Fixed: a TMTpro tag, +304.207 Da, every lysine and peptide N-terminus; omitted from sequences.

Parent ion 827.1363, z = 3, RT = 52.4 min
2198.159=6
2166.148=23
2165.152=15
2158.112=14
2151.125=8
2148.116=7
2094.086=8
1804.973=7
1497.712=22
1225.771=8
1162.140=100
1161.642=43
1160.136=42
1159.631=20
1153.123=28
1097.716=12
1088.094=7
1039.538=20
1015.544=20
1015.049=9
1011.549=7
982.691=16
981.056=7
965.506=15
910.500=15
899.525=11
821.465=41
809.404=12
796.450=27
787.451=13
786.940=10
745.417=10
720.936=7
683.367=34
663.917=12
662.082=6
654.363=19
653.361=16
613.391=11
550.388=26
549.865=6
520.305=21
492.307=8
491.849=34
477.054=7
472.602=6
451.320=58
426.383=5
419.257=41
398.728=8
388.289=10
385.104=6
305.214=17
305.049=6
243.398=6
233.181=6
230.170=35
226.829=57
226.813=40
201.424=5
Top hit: NTYLNENTQDKVK
Chance of being right: 0.99
Mods: only the fixed ones; Calculated monoisotopic mass: 2478.3900 Da; Precursor error: -1.2 ppm; Intensity explained: 43%; Bonds covered: 12 of 12; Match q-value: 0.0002
Explained peaks:
ion	m/z
cleaved tag	305.21
b1	419.26
y1	451.32
y3²⁺	491.85
a2	492.31
b2	520.31
y2	550.39
y5²⁺	613.39
y6²⁺	663.92
b3	683.37
y7²⁺	720.94
b4	796.45
prec-NH3³⁺	821.47
b5	910.50
b11²⁺	965.51
y3	982.69
a6	1011.55
b12²⁺	1015.05
b12²⁺ iso1	1015.54
b6	1039.54
y4	1097.72
y5	1225.77
b10	1497.71

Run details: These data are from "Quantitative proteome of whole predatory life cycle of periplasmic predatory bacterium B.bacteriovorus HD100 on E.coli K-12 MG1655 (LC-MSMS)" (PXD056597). Organism of origin: Bdellovibrio bacteriovorus HD100. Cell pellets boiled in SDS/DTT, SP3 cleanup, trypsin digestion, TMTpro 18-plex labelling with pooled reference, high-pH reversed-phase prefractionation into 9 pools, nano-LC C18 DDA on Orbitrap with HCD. Sample conditions: strain: HD100 and K-12 MG1655; material: cell pellet; genotype: wild type; medium: Ca/HEPES buffer. The sample was digested using trypsin. MS/MS acquired on Orbitrap Fusion Lumos.